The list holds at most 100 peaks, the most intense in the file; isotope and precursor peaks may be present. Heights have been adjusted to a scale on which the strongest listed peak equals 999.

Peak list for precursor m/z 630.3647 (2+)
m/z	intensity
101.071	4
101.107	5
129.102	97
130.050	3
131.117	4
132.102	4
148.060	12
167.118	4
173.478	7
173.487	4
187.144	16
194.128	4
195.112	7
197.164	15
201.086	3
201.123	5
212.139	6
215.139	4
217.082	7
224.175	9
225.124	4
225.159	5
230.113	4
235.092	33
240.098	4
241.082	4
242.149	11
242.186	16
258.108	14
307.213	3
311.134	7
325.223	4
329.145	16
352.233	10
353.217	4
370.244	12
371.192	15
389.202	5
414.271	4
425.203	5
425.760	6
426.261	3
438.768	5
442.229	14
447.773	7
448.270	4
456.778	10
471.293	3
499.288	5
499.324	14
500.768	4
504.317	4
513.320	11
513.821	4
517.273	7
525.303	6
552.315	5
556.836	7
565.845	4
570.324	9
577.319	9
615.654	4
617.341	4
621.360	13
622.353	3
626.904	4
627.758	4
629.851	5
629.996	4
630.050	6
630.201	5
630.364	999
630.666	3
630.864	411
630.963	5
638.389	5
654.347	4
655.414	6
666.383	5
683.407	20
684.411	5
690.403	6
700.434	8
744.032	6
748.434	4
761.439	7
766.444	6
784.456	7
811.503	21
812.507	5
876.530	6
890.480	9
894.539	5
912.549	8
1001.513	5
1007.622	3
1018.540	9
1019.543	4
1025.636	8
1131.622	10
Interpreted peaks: 148.060 y1 +E, 235.092 y2 +S, 577.319 y5 +KTI, 690.403 y6 +L, 761.439 y7 +A, 890.480 y8 +E, 1018.540 y9 +Q, 1131.622 y10 +L, 242.186 b2 +KL, 370.244 b3 +Q, 499.288 b4 +E, 570.324 b5 +A, 683.407 b6 +L, 811.503 b7 +K, 912.549 b8 +T, 456.778 b8++, 1025.636 b9 +I, 513.320 b9++, 556.836 b10++ +S, 130.050 y1-H2O, 217.082 y2-H2O, 1001.513 y9-NH3, 500.768 y9-H2O++, 224.175 b2-H2O, 225.159 b2-NH3, 352.233 b3-H2O, 353.217 b3-NH3, 552.315 b5-H2O, 666.383 b6-NH3, 894.539 b8-H2O, 447.773 b8-H2O++, 1007.622 b9-H2O, 504.317 b9-H2O++, 101.107 a1, 471.293 a4, 655.414 a6, 621.360 precursor-H2O++, 630.364 precursor++, 187.144 TI-CO internal, 201.086 EA internal, 201.123 IS internal, 215.139 TI internal, 230.113 QE-CO internal, 240.098 QE-H2O internal, 242.149 LQ internal, 258.108 QE internal, 311.134 QEA-H2O internal, 329.145 QEA internal, 371.192 LQE internal, 414.271 ALKT internal, 442.229 LQEA internal, 101.071 immonium Q, 448.270 b8-H2O++ 13C, 513.821 b9++ 13C, 630.864 precursor++ 13C, 684.411 b6 13C, 812.507 b7 13C, 1019.543 y9 13C
Best candidate: KLQEALKTISE (0.99)
Molecular formula: C55H98N14O19
Mass error: +1.3 ppm
Explained intensity: 86%
Cleavages seen: 10 of 10
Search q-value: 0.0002
Protein: Proline-rich protein 11 (PRR11, Q96HE9)
Organism: Homo sapiens
Observed mass: 1258.715 Da
Order not fixed by the main ion series: none

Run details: Sample source (organism): Homo sapiens. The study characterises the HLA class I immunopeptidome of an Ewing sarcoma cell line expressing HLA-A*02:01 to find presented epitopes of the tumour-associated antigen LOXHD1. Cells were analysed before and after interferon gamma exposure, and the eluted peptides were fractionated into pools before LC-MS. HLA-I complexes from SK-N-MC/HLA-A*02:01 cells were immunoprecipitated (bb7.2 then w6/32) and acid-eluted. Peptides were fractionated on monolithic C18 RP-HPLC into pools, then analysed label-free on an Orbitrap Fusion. Experimental condition: run type: fraction series; strain: SK-N-MC expressing HLA-A*02:01; material: cells; health: Ewing sarcoma; treatment: interferon gamma; dose: 100 IU/mL; time: 24 h; extract: HLA class I peptides (bb7.2 immunoprecipitation); fraction: 6. The peptides under study were measured in the absence of a protease digestion step. These are HCD spectra acquired on Orbitrap Fusion.